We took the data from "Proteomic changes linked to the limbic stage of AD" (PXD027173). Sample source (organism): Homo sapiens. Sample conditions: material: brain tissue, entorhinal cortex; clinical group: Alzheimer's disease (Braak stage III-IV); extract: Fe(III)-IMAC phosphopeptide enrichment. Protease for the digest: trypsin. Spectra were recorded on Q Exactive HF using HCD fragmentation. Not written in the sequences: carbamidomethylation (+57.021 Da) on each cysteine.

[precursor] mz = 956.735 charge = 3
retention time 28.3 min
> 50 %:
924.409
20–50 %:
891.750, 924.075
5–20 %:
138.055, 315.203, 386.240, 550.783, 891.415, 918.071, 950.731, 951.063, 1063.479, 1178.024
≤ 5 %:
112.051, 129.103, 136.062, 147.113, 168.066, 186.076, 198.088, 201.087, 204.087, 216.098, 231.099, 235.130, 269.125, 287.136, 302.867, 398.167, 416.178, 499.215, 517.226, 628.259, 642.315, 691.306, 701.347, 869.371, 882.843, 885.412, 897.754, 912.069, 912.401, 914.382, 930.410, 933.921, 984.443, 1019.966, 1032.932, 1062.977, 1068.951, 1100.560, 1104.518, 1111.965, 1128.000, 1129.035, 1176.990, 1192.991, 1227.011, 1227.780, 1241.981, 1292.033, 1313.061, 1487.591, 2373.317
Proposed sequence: AGSAETESATKAS[+79.9663]TDNS[+79.9663]PSSKAEDAPAK (80%); or AGSAETESATKAST[+79.9663]DNS[+79.9663]PSSKAEDAPAK (20%)
The fragments leave the site open.
Protein: Neuromodulin (GAP43, P17677)
Position in protein: 135-162
Protein's organism: Homo sapiens
Neutral mass: 2867.183 Da
Fragment ions, assuming the first: y1 147.113, y3 315.203, y4 386.240, y7 701.347, y11 1100.560, y11++ 550.783, y13++ 691.306, y16++ 882.843, y19++ 1032.932, y21++ 1111.965, y23++ 1227.011, b3 216.098, b4 287.136, b5 416.178, b6 517.226, b12 1104.518, b15 1487.591, b24++ 1241.981, y1-H2O 129.103, y13-H3PO4++ 642.315, y17-H3PO4++ 869.371, y21-H3PO4++ 1062.977, y23-H3PO4++ 1178.024, b3-H2O 198.088, b4-H2O 269.125, b5-H2O 398.167, b6-H2O 499.215, b7-H2O 628.259, b24-H3PO4++ 1192.991, p-H3PO4+++ 924.075, p-H2O+++ 950.731, p-NH3+++ 951.063, int(AE) 201.087, int(ET) 231.099, p-H3PO4+++ isotope 924.409, y21-H3PO4++ isotope 1063.479